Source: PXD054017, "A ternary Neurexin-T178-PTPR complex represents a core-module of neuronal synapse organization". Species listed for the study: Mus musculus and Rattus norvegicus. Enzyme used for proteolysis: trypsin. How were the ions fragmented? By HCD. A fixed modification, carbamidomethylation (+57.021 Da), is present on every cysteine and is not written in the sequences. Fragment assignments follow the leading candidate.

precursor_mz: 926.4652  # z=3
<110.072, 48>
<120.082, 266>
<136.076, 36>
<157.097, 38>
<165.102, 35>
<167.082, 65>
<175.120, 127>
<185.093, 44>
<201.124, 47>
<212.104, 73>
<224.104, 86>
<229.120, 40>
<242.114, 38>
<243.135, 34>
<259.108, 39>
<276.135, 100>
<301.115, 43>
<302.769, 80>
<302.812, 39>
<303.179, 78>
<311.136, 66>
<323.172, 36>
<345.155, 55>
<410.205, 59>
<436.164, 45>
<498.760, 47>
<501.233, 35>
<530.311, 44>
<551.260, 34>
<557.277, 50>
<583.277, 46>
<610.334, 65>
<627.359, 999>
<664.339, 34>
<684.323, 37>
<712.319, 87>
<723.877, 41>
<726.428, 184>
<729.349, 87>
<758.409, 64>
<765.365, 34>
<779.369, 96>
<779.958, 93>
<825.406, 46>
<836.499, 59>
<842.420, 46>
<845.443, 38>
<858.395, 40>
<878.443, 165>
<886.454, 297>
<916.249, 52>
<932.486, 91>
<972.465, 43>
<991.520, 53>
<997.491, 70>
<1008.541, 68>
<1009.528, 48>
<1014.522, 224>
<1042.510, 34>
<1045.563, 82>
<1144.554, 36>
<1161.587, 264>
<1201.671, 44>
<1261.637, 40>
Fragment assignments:
m/z 120.082: immonium F
m/z 157.097: PS-CO internal
m/z 167.082: PS-H2O internal
m/z 175.120: y_1+
m/z 185.093: PS internal
m/z 201.124: a_2+
m/z 212.104: PN internal
m/z 224.104: SGP-H2O internal
m/z 229.120: b_2+
m/z 242.114: SGP internal
m/z 243.135: EI internal
m/z 276.135: FQ internal
m/z 301.115: GNE internal
m/z 303.179: y_2+
m/z 436.164: FQC internal
m/z 530.311: y_4+
m/z 583.277: b_6-NH3+
m/z 610.334: y_5-NH3+
m/z 627.359: y_5+
m/z 712.319: b_7-NH3+
m/z 726.428: y_6+
m/z 729.349: b_7+
m/z 825.406: b_8-NH3+
m/z 842.420: b_8+
m/z 886.454: y_7+
m/z 997.491: y_8-NH3+
m/z 1014.522: y_8+
m/z 1042.510: b_10+
m/z 1144.554: y_9-NH3+
m/z 1161.587: y_9+
ID: LDLSGNEIEAFSGPSVFQCVPNLQR
Match confidence: 0.99
Formula: C121H189N33O40S | Monoisotopic mass: 2776.3490 Da | Intensity explained: 66% | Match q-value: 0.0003